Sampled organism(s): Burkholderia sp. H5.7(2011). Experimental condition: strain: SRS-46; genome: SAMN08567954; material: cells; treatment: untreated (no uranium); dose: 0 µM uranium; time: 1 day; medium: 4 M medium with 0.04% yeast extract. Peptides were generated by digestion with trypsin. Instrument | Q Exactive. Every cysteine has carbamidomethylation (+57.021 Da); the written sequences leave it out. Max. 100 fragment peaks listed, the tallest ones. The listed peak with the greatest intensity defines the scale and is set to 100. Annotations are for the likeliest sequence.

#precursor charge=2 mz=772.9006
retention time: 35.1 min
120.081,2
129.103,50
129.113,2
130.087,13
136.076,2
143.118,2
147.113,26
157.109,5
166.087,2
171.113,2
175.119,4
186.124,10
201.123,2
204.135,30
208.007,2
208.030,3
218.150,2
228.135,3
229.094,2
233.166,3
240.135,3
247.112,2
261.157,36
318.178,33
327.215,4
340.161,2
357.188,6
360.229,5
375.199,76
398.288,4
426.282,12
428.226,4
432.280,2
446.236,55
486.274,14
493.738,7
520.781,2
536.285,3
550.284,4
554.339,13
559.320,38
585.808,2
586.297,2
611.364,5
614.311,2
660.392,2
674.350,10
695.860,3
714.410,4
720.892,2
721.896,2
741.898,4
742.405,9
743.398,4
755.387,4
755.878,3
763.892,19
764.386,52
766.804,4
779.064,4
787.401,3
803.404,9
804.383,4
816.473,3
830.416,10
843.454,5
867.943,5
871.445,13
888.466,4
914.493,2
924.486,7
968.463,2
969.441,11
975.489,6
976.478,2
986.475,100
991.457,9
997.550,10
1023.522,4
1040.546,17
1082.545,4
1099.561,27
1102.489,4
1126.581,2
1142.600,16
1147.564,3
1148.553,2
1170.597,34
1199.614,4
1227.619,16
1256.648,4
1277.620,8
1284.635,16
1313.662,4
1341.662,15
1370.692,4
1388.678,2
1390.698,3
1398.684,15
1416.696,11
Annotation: {"147.11": "y1", "204.14": "y2", "261.16": "y3", "318.18": "y4", "375.20": "y5", "446.24": "y6", "559.32": "y7", "674.35": "y8", "991.46": "y11", "1388.68": "y15", "327.22": "b3", "426.28": "b4", "554.34": "b5", "611.36": "b6", "742.41": "b7", "871.45": "b8", "986.48": "b9", "493.74": "b9 2+", "1099.56": "b10", "550.28": "b10 2+", "1170.60": "b11", "585.81": "b11 2+", "1227.62": "b12", "614.31": "b12 2+", "1284.64": "b13", "1341.66": "b14", "1398.68": "b15", "129.10": "y1-H2O", "130.09": "y1-NH3", "186.12": "y2-H2O", "1102.49": "y12-NH3", "1313.66": "y14-H2O", "968.46": "b9-H2O", "969.44": "b9-NH3", "129.11": "a1", "398.29": "a4", "714.41": "a7", "843.45": "a8", "1142.60": "a11", "1256.65": "a13", "1370.69": "a15", "763.89": "precursor-H2O 2+", "764.39": "precursor-NH3 2+", "143.12": "internal GI-CO", "171.11": "internal GI", "228.14": "internal VQ", "229.09": "internal GGGG"}
Peptide candidates: {"RGIVQGMEDIAGGGGK": 0.99}
PTMs: none; Error: +5.8 ppm; Intensity explained: 79%; Bond coverage: 14 of 15; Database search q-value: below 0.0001; Precursor neutral mass: 1543.787 Da; Residues whose order the peaks leave open: G2-I3